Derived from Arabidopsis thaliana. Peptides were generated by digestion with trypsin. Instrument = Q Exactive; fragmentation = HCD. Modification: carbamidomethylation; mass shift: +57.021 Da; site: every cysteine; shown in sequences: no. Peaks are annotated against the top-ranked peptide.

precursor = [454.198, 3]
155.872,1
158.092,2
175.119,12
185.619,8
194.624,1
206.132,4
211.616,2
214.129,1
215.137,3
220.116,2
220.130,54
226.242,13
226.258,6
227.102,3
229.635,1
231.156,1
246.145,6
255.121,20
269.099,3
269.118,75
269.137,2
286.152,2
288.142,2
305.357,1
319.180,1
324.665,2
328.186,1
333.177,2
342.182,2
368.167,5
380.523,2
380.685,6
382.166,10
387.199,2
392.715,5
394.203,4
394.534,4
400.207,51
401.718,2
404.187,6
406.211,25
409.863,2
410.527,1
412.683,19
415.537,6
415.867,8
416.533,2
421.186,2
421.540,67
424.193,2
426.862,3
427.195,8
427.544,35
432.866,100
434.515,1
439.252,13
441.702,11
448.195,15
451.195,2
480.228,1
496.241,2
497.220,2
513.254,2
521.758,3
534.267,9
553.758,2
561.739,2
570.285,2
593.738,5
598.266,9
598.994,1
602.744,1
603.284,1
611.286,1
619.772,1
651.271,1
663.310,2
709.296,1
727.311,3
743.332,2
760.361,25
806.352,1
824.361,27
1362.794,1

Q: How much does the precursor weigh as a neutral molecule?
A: First m/z − 1.00728, then × 3: 1359.572 Da.

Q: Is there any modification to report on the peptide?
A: Yes, the peptide carries phosphorylation on S4 and oxidation on M8.

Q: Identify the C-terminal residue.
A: Arginine, R.

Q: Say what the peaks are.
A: 175.119 = y1 +R | 451.195 = y3 +M(ox)E | 598.266 = y4 +F | 727.311 = y5 +E | 824.361 = y6 +P | 412.683 = y6++ | 602.744 = y9++ +GRS(ph) | 214.129 = b2 +RG | 185.619 = b3++ +R | 269.118 = b4++ +S(ph) | 382.166 = b6++ +PE | 593.738 = b9++ +FM(ox)E | 158.092 = y1-NH3 | 286.152 = y2-H2O | 387.199 = y3-CH4SO | 534.267 = y4-CH4SO | 663.310 = y5-CH4SO | 709.296 = y5-H2O | 760.361 = y6-CH4SO | 806.352 = y6-H2O | 380.685 = y6-CH4SO++ | 553.758 = y9-H3PO4++ | 439.252 = b4-H3PO4 | 220.130 = b4-H3PO4++ | 333.177 = b6-H3PO4++ | 480.228 = b8-H3PO4++ | 421.540 = p-H3PO4+++ | 432.866 = p-CH4SO+++ | 448.195 = p-H2O+++ | 227.102 = internal-PE

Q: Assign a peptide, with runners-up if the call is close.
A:
  RGRS(ph)PEFM(ox)ER (prob. 99%)

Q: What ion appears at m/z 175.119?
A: Identity of m/z 175.119: y1 - the last residue (R), charge 1+.

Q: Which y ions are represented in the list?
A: y1, y3, y4, y5, y6 and y9.

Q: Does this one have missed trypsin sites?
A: The missed-cleavage count is 2, with no cut after R1 and R3.